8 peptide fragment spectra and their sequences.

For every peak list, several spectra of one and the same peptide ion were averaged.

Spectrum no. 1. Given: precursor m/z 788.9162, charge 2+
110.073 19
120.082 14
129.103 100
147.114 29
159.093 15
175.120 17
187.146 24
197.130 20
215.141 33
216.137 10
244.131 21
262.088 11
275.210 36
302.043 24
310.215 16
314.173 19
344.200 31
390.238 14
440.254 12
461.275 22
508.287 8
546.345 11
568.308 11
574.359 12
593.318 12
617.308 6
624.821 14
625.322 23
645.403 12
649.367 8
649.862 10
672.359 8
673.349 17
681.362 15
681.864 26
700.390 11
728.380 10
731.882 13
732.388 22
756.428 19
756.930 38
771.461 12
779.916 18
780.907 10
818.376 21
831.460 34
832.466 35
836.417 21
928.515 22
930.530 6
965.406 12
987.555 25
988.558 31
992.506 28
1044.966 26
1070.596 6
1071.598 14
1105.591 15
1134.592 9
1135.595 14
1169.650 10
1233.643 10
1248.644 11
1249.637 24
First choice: ITLN[+0.9840]M[+15.9949]GVGEAIADKK (99%)
Fragment ions: 129.103 is y1-H2O, 147.114 is y1, 187.146 is a2, 197.130 is b2-H2O, 215.141 is b2, 275.210 is y2, 310.215 is b3-H2O, 314.173 is int(EAI), 390.238 is y3, 461.275 is y4, 574.359 is y5, 593.318 is y12-CH4SO²⁺, 625.322 is y12²⁺, 645.403 is y6, 649.862 is y13-CH4SO²⁺, 673.349 is y13-NH3²⁺, 681.864 is y13²⁺, 700.390 is y14-CH4SO²⁺, 728.380 is b7-H2O, 732.388 is y14²⁺, 756.428 is y7-H2O, 756.930 is p-CH4SO²⁺, 779.916 is p-H2O²⁺, 831.460 is y8, 832.466 is y8 iso1, 930.530 is y9, 987.555 is y10, 1070.596 is y11-CH4SO, 1134.592 is y11, 1249.637 is y12

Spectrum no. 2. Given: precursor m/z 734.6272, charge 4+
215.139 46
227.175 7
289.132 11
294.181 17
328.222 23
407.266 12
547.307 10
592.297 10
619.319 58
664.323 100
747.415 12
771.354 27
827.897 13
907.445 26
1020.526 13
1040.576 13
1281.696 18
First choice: IEEIDRLLGLEIGADDYIC[+57.0215]KPYSPR (90%)
Fragment ions: 215.139 is a2, 227.175 is int(LL), 289.132 is int(C[+57.0215]K), 592.297 is y9²⁺, 619.319 is y5, 747.415 is y6, 771.354 is y13²⁺, 827.897 is y14²⁺, 907.445 is y7, 1020.526 is y8, 1281.696 is b11

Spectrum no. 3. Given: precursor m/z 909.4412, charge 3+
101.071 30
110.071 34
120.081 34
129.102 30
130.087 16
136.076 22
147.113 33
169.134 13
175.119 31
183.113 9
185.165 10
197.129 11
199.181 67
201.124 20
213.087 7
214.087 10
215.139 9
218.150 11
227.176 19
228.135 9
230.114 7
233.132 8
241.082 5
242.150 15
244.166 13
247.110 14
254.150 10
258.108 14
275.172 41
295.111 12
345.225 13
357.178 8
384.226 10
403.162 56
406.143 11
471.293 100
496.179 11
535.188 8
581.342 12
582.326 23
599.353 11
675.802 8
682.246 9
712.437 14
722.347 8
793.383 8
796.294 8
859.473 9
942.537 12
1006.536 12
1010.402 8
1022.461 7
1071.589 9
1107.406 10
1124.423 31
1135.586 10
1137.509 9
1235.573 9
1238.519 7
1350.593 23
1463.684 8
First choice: IIN[+0.9840]GGEHADNNVDIQEFM[+15.9949]IQPVGAK (98%)
Fragment ions: 101.071 is imm. Q, 110.071 is imm. H, 120.081 is imm. F, 129.102 is y1-H2O, 130.087 is y1-NH3, 147.113 is y1, 169.134 is int(PV-CO), 197.129 is int(PV), 199.181 is a2, 201.124 is y2-NH3, 218.150 is y2, 227.176 is b2, 228.135 is int(VGA), 230.114 is int(QE-CO), 242.150 is int(IQ), 254.150 is int(PVG), 258.108 is int(QE), 275.172 is y3, 295.111 is int(FM[+15.9949]), 357.178 is int(DIQ), 471.293 is y5, 582.326 is y6-NH3, 599.353 is y6, 675.802 is b13²⁺, 712.437 is y7, 722.347 is b7, 793.383 is b8, 859.473 is y8, 942.537 is y9-CH4SO, 1006.536 is y9, 1022.461 is b10, 1071.589 is y10-CH4SO, 1135.586 is y10, 1235.573 is b12, 1350.593 is b13, 1463.684 is b14

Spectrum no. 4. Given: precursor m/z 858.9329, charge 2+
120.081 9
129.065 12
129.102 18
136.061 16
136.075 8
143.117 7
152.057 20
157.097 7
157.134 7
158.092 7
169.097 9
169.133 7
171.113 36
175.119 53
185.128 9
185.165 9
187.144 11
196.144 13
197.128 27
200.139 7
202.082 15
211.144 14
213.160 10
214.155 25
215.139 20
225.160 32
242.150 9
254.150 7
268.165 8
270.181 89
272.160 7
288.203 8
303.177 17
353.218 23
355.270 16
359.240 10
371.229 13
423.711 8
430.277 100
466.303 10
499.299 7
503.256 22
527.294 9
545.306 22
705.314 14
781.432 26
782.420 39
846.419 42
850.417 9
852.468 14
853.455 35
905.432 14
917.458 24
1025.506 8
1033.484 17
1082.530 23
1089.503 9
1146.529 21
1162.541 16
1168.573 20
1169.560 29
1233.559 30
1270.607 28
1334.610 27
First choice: IGVLTSGGDAPGM[+15.9949]N[+0.9840]AAIR (99%)
Fragment ions: 129.102 is int(GV-CO), 143.117 is a2, 157.097 is int(GV), 157.134 is int(AI-CO), 158.092 is y1-NH3, 169.097 is int(AP), 171.113 is b2, 175.119 is y1, 185.128 is int(AI), 185.165 is int(VL-CO), 187.144 is int(LT-CO), 197.128 is int(LT-H2O), 202.082 is int(SGG), 213.160 is int(VL), 215.139 is int(LT), 270.181 is b3, 288.203 is y2, 359.240 is y3, 371.229 is int(GVLT), 430.277 is y4, 466.303 is b5-H2O, 545.306 is y5, 782.420 is b9-H2O, 846.419 is y8, 850.417 is p-NH3²⁺, 853.455 is b10-H2O, 917.458 is y9, 1025.506 is y11-CH4SO, 1082.530 is y12-CH4SO, 1089.503 is y11, 1146.529 is y12, 1169.560 is y13-CH4SO, 1233.559 is y13, 1270.607 is y14-CH4SO, 1334.610 is y14

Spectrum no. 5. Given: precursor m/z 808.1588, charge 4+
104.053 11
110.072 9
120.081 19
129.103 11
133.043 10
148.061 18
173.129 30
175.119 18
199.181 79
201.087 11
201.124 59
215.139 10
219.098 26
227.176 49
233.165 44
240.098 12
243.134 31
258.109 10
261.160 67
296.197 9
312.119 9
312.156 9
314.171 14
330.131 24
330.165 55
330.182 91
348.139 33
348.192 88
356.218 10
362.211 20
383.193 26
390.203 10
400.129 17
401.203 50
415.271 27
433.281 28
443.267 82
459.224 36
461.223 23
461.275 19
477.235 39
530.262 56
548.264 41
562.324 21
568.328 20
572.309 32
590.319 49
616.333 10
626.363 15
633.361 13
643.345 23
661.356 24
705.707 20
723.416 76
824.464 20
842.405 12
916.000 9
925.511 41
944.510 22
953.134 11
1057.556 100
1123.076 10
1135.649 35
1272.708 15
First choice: ILEQC[+57.0215]LNNMPEGPFKADHPLTTPPPKER (90%)
Fragment ions: 104.053 is imm. M, 110.072 is imm. H, 120.081 is imm. F, 133.043 is imm. C(cam), 175.119 is y1, 199.181 is a2, 227.176 is b2, 356.218 is b3, 362.211 is y6²⁺, 568.328 is y10²⁺, 626.363 is y5, 723.416 is y6, 824.464 is y7, 916.000 is y16²⁺, 925.511 is y8, 944.510 is y17²⁺, 1057.556 is y19²⁺, 1123.076 is y20²⁺, 1135.649 is y10, 1272.708 is y11

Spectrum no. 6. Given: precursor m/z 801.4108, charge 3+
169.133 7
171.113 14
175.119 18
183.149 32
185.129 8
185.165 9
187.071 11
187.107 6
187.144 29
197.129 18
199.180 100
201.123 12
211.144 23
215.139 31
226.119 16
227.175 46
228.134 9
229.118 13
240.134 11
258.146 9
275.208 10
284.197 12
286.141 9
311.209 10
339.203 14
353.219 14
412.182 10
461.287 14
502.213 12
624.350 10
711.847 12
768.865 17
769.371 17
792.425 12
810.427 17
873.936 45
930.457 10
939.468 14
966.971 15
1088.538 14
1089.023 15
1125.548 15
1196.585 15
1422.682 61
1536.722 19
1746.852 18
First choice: ILGSVGEPINPEAWEWYWKK (99%)
Fragment ions: 171.113 is int(LG), 183.149 is int(PI-CO), 187.071 is int(GE), 187.107 is int(SV), 199.180 is a2, 211.144 is int(PI), 227.175 is b2, 228.134 is int(IN), 240.134 is int(LGS-H2O), 258.146 is int(LGS), 275.208 is y2, 284.197 is b3, 286.141 is int(VGE), 353.219 is b4-H2O, 412.182 is int(NPEA), 461.287 is y3, 502.213 is int(WEW), 624.350 is y4, 711.847 is y10²⁺, 768.865 is y11²⁺, 769.371 is y11²⁺ iso1, 810.427 is y5, 873.936 is y13²⁺, 939.468 is y6, 966.971 is y15²⁺, 1088.538 is y18²⁺, 1089.023 is y18²⁺ iso1, 1125.548 is y7, 1196.585 is y8, 1422.682 is y10, 1536.722 is y11, 1746.852 is y13

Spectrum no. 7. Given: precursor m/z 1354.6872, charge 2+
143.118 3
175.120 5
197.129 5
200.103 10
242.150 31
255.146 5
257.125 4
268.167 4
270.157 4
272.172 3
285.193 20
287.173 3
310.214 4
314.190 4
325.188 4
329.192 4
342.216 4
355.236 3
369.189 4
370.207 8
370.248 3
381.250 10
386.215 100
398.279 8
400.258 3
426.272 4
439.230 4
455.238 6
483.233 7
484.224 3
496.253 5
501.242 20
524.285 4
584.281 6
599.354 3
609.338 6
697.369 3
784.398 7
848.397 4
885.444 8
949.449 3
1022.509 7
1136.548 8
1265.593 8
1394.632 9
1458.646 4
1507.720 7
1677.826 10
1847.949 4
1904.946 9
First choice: IGAAIGSGIGGLGLIEENHTSLM[+15.9949]N[+0.9840]GGPR (90%)
Fragment ions: 143.118 is a2, 175.120 is y1, 200.103 is int(GAA), 242.150 is b3, 255.146 is y2-NH3, 272.172 is y2, 329.192 is y3, 369.189 is y4-NH3, 386.215 is y4, 398.279 is a5, 426.272 is b5, 439.230 is int(HTSL), 501.242 is y5, 584.281 is y6-CH4SO, 609.338 is b8-H2O, 697.369 is y7-CH4SO, 784.398 is y8-CH4SO, 848.397 is y8, 885.444 is y9-CH4SO, 949.449 is y9, 1022.509 is y10-CH4SO, 1136.548 is y11-CH4SO, 1265.593 is y12-CH4SO, 1394.632 is y13-CH4SO, 1458.646 is y13, 1507.720 is y14-CH4SO, 1677.826 is y16-CH4SO, 1847.949 is y18-CH4SO, 1904.946 is y19-CH4SO

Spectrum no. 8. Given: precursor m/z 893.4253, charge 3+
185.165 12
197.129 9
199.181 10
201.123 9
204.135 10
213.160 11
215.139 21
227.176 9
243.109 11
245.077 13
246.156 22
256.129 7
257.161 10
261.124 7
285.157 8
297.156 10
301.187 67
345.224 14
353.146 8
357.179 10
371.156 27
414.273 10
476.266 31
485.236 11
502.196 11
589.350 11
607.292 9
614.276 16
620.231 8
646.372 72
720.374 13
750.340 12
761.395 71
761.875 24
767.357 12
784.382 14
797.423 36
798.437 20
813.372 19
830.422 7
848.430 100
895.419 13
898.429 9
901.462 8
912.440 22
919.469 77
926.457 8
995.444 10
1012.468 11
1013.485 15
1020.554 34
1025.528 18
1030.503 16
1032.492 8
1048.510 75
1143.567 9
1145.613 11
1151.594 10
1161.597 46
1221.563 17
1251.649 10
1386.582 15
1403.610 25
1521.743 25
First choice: IENQEGLNN[+0.9840]FDEILEASDGIMVAR (90%); alternatively IENQEGLN[+0.9840]NFDEILEASDGIMVAR (10%)
Positional isomers that this scan does not fully resolve.
Fragment ions for the first candidate: 199.181 is int(IL-CO), 215.139 is a2, 227.176 is int(IL), 243.109 is int(NQ), 245.077 is int(DE), 246.156 is y2, 285.157 is int(GLN), 345.224 is y3, 357.179 is b3, 476.266 is y4, 485.236 is b4, 589.350 is y5, 614.276 is b5, 646.372 is y6, 761.395 is y7, 767.357 is b7-NH3, 784.382 is b7, 830.422 is y8-H2O, 848.430 is y8, 898.429 is b8, 901.462 is y9-H2O, 919.469 is y9, 995.444 is b9-H2O, 1030.503 is y10-H2O, 1048.510 is y10, 1161.597 is y11, 1386.582 is b12-H2O

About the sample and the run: The specimen is from Escherichia coli. Frag. method: HCD.